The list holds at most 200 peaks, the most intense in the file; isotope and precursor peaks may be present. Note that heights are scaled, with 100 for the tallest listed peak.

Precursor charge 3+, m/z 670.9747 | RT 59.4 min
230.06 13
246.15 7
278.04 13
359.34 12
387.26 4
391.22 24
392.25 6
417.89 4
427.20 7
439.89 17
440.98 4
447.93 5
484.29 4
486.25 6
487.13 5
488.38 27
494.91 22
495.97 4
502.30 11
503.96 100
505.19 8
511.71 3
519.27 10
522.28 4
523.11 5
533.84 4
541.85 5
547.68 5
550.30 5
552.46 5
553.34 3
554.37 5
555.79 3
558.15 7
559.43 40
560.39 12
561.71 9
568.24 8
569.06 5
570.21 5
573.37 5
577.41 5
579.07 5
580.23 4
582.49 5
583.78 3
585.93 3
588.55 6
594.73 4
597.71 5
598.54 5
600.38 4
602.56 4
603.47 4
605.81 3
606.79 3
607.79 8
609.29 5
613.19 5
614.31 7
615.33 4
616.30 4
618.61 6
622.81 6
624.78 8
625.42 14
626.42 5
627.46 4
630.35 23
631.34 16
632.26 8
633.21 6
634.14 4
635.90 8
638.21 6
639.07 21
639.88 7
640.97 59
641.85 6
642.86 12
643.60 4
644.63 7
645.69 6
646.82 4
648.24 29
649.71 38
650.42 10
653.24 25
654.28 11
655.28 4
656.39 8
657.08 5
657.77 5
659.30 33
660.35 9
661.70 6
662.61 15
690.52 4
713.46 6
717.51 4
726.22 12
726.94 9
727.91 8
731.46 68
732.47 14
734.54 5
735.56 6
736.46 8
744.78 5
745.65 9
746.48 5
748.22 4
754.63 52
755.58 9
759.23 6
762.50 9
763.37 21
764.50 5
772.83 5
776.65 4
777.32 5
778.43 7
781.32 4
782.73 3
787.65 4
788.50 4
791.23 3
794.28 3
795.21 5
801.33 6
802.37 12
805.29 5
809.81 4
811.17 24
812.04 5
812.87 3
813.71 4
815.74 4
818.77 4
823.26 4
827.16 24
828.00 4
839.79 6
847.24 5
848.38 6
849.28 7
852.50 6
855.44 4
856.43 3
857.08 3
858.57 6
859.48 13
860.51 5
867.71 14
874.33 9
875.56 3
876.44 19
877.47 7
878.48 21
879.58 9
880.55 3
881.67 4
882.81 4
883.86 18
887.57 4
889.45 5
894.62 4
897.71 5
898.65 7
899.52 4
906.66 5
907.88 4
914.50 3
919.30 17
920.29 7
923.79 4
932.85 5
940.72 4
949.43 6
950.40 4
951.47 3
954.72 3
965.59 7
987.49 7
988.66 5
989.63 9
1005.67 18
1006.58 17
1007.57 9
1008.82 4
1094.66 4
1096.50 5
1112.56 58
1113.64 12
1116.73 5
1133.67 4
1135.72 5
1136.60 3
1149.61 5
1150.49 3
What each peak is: 359.34 -> y3+, 391.22 -> b3+, 392.25 -> b3+ M+1, 439.89 -> y8++, 488.38 -> y4+, 503.96 -> y9++, 559.43 -> y5+, 560.39 -> y5+ M+1, 568.24 -> y10++, 630.35 -> b6-H2O+, 640.97 -> b11++, 726.94 -> b13++, 731.46 -> y7+, 732.47 -> y7+ M+1, 754.63 -> y14++, 762.50 -> b14++, 763.37 -> b7+, 764.50 -> b7+ M+1, 811.17 -> y15++, 827.16 -> b15++, 859.48 -> b8-NH3+, 867.71 -> y16++, 876.44 -> b8+, 877.47 -> b8+ M+1, 878.48 -> y8+, 879.58 -> y8+ M+1, 919.30 -> b17++, 1133.67 -> b10+
Sequence: NM[+31.9898]LLGSDLEQM[+15.9949]GDAELAR (prob. 0.85)
Precursor mass error: -0.6 ppm; Share of listed intensity explained: 36%; Bonds covered: 12 of 17; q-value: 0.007; Observed mass: 2009.902 Da

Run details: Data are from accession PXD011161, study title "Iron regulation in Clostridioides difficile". The analysed material came from Clostridioides difficile 050-P50-2011. Sample conditions: material: cells (cytoplasmic proteome); genotype: wild type; treatment: high iron; dose: 15 µM iron; time: exponential growth phase; medium: Clostridium difficile minimal medium (CDMM). Proteins were proteolysed with trypsin. Instrument used: LTQ Orbitrap Elite. Fragmentation used: CID. Fragment m/z values are accurate only to about 0.5.